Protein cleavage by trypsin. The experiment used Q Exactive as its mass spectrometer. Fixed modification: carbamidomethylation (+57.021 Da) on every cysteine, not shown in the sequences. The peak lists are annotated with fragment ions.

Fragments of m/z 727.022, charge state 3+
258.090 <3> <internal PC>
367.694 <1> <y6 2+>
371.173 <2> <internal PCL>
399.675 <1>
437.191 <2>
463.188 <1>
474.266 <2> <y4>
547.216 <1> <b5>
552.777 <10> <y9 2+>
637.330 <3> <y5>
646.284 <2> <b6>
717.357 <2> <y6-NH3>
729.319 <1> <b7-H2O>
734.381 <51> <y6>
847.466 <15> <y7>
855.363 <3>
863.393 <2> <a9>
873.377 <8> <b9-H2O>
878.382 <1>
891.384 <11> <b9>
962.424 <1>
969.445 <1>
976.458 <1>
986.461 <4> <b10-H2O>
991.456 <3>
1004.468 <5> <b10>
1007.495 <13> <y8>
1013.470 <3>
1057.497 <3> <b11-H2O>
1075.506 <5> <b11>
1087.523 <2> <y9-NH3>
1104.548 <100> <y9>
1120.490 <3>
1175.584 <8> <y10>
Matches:
  LSCGEVTSGLAPCLPYLEGR, near certain, 99%
Modifications: only the fixed ones
Molecular formula: C93H151N25O31S2
Theoretical neutral mass: 2178.0449 Da
Matched intensity: 92%
Observed mass: 2178.044 Da
Order not fixed by the main ion series: L1-E5, T7-G9, L17-R20